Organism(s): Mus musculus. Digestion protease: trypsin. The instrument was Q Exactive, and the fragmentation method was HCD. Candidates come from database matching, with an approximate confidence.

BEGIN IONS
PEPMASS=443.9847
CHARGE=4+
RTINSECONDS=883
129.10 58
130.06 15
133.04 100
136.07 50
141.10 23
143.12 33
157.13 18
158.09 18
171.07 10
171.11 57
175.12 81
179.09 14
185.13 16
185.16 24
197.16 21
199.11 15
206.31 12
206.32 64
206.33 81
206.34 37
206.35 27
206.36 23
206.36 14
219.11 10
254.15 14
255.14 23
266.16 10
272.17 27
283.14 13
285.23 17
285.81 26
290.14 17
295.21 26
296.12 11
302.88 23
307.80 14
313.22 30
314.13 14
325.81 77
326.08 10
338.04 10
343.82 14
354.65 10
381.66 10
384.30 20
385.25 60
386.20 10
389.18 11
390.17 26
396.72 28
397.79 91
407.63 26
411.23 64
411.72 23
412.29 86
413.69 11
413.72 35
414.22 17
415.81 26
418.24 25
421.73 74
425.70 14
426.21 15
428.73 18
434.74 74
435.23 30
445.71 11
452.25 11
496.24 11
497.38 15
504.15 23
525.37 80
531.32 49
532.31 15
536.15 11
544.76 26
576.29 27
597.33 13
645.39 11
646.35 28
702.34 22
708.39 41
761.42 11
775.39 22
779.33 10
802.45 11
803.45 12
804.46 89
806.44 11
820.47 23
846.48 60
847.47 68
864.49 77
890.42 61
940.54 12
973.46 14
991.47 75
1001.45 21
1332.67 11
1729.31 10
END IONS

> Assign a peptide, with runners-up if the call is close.
KAIVIC[+57.0215]PTDEDLKDR
Probability: 0.99

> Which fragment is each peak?
133.04 (immonium C(cam)); 158.09 (y1-NH3+); 175.12 (y1+); 266.16 (y4++); 285.23 (a3+); 290.14 (y2+); 295.21 (b3-H2O+); 296.12 (int(PTD-H2O)); 313.22 (b3+); 314.13 (int(PTD)); 384.30 (a4+); 412.29 (b4+); 418.24 (y3+); 445.71 (y7++); 496.24 (y8++); 497.38 (a5+); 525.37 (b5+); 531.32 (y4+); 544.76 (y9++); 646.35 (y5+); 775.39 (y6+); 890.42 (y7+); 973.46 (y8-H2O+); 991.47 (y8+)

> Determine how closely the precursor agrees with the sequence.
The calculated m/z equals 443.9857; accordingly, the error equals -2.3 ppm.